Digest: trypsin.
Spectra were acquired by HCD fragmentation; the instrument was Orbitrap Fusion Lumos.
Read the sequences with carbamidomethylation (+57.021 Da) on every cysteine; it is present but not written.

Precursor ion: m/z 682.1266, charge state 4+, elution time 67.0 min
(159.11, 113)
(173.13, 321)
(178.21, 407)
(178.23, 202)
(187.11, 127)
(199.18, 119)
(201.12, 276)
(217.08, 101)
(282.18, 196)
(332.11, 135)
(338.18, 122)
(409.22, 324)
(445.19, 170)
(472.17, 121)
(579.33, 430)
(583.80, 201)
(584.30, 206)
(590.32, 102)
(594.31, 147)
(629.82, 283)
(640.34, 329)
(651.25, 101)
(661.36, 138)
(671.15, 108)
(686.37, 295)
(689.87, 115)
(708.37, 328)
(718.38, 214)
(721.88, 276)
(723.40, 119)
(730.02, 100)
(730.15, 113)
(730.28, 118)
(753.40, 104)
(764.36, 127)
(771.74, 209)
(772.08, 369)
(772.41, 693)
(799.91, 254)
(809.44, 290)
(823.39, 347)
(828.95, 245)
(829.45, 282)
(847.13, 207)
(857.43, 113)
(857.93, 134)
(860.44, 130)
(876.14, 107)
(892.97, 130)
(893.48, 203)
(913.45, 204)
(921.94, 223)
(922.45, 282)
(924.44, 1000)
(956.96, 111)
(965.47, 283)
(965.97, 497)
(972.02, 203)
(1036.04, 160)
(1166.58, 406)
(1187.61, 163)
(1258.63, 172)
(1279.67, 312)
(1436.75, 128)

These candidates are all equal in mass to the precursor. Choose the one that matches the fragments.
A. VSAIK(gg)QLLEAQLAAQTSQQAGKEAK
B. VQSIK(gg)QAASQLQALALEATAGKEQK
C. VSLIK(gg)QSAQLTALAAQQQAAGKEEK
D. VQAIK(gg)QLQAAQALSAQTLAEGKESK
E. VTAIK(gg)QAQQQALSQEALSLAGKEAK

Answer C: VSLIK(gg)QSAQLTALAAQQQAAGKEEK. Counting the matched b and y ions gives 3 for A, 2 for B, 19 for C, 2 for D and 2 for E.

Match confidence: 99%
Interpreted peaks: 590.32 is y5, 661.36 is y6, 860.44 is y8, 1187.61 is y11, 594.31 is y11²⁺, 1258.63 is y12, 629.82 is y12²⁺, 686.37 is y13²⁺, 721.88 is y14²⁺, 772.41 is y15²⁺, 828.95 is y16²⁺, 892.97 is y17²⁺, 972.02 is y19²⁺, 1036.04 is y20²⁺, 771.74 is y21³⁺, 809.44 is y22³⁺, 847.13 is y23³⁺, 876.14 is y24³⁺, 187.11 is b2, 282.18 is b3-H2O, 159.11 is a2, 772.08 is y21³⁺+i, 829.45 is y16²⁺+i, 893.48 is y17²⁺+i